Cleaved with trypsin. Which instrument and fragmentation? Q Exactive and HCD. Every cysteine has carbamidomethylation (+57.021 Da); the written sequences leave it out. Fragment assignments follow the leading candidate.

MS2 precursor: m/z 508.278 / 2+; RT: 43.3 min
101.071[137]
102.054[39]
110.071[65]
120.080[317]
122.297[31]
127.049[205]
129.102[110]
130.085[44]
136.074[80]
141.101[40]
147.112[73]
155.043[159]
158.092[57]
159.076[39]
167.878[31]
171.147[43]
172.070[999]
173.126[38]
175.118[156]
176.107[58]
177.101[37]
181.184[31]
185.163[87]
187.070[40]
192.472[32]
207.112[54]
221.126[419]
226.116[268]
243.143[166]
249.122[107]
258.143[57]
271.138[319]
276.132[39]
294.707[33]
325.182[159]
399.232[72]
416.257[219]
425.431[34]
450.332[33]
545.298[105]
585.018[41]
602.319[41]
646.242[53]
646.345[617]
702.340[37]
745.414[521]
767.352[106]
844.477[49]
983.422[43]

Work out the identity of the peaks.
175.118 y1
416.257 y4
545.298 y5
646.345 y6
745.414 y7
844.477 y8
172.070 b2
271.138 b3
158.092 y1-NH3
399.232 y4-NH3
155.043 b2-NH3
243.143 a3
102.054 imm E

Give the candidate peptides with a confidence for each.
GNVVTEAGLR (0.99)